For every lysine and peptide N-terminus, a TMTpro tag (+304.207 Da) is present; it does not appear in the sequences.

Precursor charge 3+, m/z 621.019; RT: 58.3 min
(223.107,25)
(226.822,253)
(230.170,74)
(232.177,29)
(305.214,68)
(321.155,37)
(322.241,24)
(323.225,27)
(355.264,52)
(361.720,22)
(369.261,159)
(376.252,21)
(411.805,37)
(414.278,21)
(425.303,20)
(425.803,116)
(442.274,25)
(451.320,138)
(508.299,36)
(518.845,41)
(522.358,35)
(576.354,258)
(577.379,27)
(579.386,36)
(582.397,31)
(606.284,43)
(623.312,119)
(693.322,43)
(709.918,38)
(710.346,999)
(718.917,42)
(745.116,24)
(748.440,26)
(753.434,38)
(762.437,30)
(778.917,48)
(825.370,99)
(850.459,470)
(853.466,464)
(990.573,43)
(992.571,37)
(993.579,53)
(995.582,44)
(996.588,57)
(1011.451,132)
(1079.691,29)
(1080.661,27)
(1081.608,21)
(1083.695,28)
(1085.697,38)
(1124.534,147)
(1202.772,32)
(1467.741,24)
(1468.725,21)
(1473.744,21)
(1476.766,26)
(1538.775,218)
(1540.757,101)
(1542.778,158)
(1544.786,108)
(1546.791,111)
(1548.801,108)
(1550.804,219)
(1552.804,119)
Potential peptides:
1. KIWDSPTSYR - very strong
Mods: only the fixed ones | Monoisotopic mass: 1860.0391 Da | Intensity explained: 40% | Cleavages seen: 7 of 9 | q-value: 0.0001 | Measured neutral mass: 1860.035 Da | Order not shown by the fragments: P6-T7, Y9-R10
Annotation: {"whole tag": 305.21, "y2-NH3": 321.16, "b1²⁺": 369.26, "b2²⁺": 425.80, "b3²⁺": 518.85, "b4²⁺": 576.35, "y5-NH3": 606.28, "y5": 623.31, "y6-NH3": 693.32, "b7-H2O²⁺": 709.92, "y6": 710.35, "b7²⁺": 718.92, "b8-H2O²⁺": 753.43, "b8²⁺": 762.44, "y7": 825.37, "y8": 1011.45, "y9": 1124.53}

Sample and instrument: The sample material stems from Bdellovibrio bacteriovorus HD100. The study measures the proteome of the predatory bacterium Bdellovibrio bacteriovorus HD100 across its whole predatory life cycle on Escherichia coli K-12 MG1655 prey, sampling from 15 min to 7 h after mixing, plus attack-phase predator and prey-only controls. Each biological replicate (five in total) was TMTpro 18-plex labelled with a pooled reference, then fractionated at high pH before LC-MS/MS. Experimental condition: strain: HD100 and K-12 MG1655; material: cell pellet; genotype: wild type; medium: Ca/HEPES buffer. Peptides were generated by digestion with trypsin. For these measurements the instrument was Orbitrap Fusion Lumos.